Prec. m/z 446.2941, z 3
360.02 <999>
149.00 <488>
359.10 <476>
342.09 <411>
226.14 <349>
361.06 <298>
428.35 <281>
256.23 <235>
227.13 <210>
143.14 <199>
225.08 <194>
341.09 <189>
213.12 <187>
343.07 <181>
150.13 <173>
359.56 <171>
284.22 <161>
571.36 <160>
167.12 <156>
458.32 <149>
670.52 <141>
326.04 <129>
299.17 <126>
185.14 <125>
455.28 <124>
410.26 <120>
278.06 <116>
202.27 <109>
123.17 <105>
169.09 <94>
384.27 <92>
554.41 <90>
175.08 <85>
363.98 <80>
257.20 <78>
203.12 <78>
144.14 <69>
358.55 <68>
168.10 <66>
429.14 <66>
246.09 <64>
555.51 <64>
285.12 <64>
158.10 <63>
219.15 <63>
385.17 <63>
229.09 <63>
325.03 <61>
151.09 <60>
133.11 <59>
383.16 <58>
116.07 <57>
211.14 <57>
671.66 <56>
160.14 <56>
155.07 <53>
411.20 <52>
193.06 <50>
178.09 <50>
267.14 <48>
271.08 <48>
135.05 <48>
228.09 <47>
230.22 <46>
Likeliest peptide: [Carbamidomethyl]-LLGNVLVIVLAR, likely, 65% or another sequence or form, long shot, 35%
Annotation:
m/z 143.14: a1
m/z 158.10: y1-NH3
m/z 175.08: y1
m/z 246.09: y2
m/z 256.23: a2
m/z 284.22: b2
m/z 359.10: y3
m/z 455.28: b4
m/z 458.32: y4
m/z 554.41: b5 or y5-NH3
m/z 571.36: y5
m/z 670.52: y6
m/z 671.66: y6 iso1

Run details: Protease for the digest: trypsin. How were the ions fragmented? By HCD. Fragment masses are of low resolution, good to about 0.5 m/z.